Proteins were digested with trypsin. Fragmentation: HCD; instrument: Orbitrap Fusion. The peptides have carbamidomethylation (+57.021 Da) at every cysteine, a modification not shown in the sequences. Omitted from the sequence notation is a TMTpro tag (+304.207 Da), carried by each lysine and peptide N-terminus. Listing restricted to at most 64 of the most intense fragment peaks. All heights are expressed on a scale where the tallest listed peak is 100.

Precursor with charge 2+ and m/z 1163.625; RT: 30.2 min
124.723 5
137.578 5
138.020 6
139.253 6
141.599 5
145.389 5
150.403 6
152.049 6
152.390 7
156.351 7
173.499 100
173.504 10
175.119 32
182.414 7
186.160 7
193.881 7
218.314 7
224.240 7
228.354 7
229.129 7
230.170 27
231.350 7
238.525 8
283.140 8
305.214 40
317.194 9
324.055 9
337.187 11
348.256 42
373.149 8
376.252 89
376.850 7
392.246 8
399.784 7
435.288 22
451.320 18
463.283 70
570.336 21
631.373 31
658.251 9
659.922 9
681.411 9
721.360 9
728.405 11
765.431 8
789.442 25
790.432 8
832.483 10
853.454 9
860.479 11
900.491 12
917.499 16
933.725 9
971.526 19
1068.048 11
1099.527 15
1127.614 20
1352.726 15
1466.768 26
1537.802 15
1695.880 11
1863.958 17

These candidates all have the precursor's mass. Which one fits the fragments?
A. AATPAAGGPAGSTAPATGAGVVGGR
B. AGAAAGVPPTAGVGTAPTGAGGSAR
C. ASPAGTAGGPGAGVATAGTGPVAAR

The peptide is ASPAGTAGGPGAGVATAGTGPVAAR (C). For the b and y ions, the match counts are 2 for A, 2 for B and 18 for C.

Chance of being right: 0.99
Ions assigned: y1 = 175.119, y2-NH3 = 229.129, internal-AGGP = 283.140, cleaved tag = 305.214, y3 = 317.194, a1 = 348.256, b1 = 376.252, a2 = 435.288, b2 = 463.283, y6 = 570.336, b4 = 631.373, y8 = 728.405, b6 = 789.442, a7 = 832.483, b7 = 860.479, y10 = 900.491, b8 = 917.499, y11 = 971.526, y13 = 1127.614, y16 = 1352.726, y18 = 1466.768, y19 = 1537.802, y21 = 1695.880, y23 = 1863.958